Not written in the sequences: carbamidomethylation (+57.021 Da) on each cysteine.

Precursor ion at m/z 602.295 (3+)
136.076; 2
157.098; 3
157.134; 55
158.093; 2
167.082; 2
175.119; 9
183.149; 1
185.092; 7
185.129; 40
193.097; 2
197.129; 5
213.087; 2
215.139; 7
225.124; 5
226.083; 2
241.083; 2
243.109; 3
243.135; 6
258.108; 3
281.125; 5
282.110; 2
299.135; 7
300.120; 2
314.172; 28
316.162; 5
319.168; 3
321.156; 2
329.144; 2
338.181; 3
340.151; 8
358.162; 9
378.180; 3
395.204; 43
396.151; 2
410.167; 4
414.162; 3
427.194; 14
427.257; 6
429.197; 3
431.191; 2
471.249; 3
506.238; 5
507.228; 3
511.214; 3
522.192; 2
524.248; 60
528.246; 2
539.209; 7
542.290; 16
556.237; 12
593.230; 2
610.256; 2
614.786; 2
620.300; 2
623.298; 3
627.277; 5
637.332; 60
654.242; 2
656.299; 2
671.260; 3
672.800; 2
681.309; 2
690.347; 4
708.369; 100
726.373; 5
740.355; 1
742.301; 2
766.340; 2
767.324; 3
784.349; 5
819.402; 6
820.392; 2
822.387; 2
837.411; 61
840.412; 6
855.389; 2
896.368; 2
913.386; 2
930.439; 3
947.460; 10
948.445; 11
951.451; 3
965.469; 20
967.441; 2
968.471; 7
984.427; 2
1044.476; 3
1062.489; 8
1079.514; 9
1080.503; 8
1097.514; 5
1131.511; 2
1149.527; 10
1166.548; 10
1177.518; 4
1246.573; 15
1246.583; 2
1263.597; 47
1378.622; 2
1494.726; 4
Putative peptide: ALELDPSNQEALEGYR [0.99]
Modified residues: none
Chemical formula: C77H121N21O29
Calculated mass: 1803.8639 Da
Cleavages seen: 14 of 15
Source protein: Stress-induced-phosphoprotein 1 (LOC113497453, A0A7E5VWU5)
Position in protein: 456-471
Observed mass: 1803.863 Da
Stretches of unproven order: A1-L2
Peaks accounted for:
136.076 immonium Y
157.098 internal-PS-CO
157.134 a2+
158.093 y1-NH3+
167.082 internal-PS-H2O
175.119 y1+
185.092 internal-PS
185.129 b2+
213.087 internal-DP
215.139 internal-LE-CO
225.124 internal-LE-H2O
243.109 internal-NQ
243.135 internal-LE
258.108 internal-QE
281.125 internal-PSN-H2O
282.110 internal-DPS-H2O
299.135 internal-PSN
300.120 internal-DPS
314.172 b3+
319.168 y5++
321.156 y2-NH3+
329.144 internal-QEA
338.181 y2+
340.151 internal-ELD-H2O
358.162 internal-ELD
378.180 y3-NH3+
395.204 y3+
414.162 internal-DPSN
427.194 internal-PSNQ
427.257 b4+
471.249 internal-LELD
506.238 y4-H2O+
524.248 y4+
556.237 internal-PSNQE
620.300 y5-NH3+
623.298 y11-H2O++
627.277 internal-PSNQEA
637.332 y5+
681.309 y12-NH3++
708.369 y6+
726.373 b7+
819.402 y7-H2O+
820.392 y7-NH3+
837.411 y7+
840.412 b8+
947.460 y8-H2O+
948.445 y8-NH3+
951.451 b9-NH3+
965.469 y8+
968.471 b9+
1062.489 y9-NH3+
1079.514 y9+
1097.514 b10+
1149.527 y10-NH3+
1166.548 y10+
1246.573 y11-NH3+
1263.597 y11+
1378.622 y12+

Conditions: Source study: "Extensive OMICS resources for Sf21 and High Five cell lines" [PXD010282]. Organisms in this study: Spodoptera frugiperda and Trichoplusia ni. Experimental condition: strain: High Five; material: cells; extract: tryptic peptides, high pH reversed-phase prefractionated; method: MaxQuant Andromeda peak list, HCD FTMS. Proteins were cut into peptides with trypsin. Where isotope peaks gave a fragment's charge, it was converted to its singly charged m/z.